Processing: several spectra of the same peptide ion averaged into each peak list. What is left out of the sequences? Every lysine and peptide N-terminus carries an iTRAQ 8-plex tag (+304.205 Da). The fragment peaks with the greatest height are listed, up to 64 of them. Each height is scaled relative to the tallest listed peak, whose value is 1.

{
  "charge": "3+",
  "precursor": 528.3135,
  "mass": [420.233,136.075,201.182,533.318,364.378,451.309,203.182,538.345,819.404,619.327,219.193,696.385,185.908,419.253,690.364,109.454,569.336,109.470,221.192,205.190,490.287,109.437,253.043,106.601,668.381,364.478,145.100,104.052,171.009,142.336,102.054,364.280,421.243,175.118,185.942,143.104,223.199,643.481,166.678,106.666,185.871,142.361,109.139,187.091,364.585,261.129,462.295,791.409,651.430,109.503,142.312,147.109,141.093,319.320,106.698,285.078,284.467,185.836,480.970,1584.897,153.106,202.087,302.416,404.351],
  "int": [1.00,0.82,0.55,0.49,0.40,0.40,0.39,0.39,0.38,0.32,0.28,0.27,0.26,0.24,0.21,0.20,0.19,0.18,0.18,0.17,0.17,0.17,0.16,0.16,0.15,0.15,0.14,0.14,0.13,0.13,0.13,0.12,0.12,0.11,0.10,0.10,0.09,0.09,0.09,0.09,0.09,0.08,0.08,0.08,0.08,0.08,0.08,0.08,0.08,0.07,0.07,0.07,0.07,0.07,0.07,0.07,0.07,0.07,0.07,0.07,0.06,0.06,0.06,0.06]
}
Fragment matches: 451.31: y1 +K; 538.35: y2 +S; 651.43: y3 +L; 419.25: b1 +N; 490.29: b2 +A; 619.33: b3 +E; 690.36: b4 +A; 819.40: b5 +E; 462.30: a2; 791.41: a5; 102.05: imm(E)
Assignment: NAEAELLSK, probability 99%
Modified residues: only the fixed ones | Calculated monoisotopic mass: 1581.9187 Da | Intensity explained: 21% | Bonds covered: 8 of 8 | Protein: Uncharacterized protein At1g32220, chloroplastic (At1g32220, Q9FVR6) | Taxon: Arabidopsis thaliana

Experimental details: Species: Arabidopsis thaliana. Fragmentation by HCD.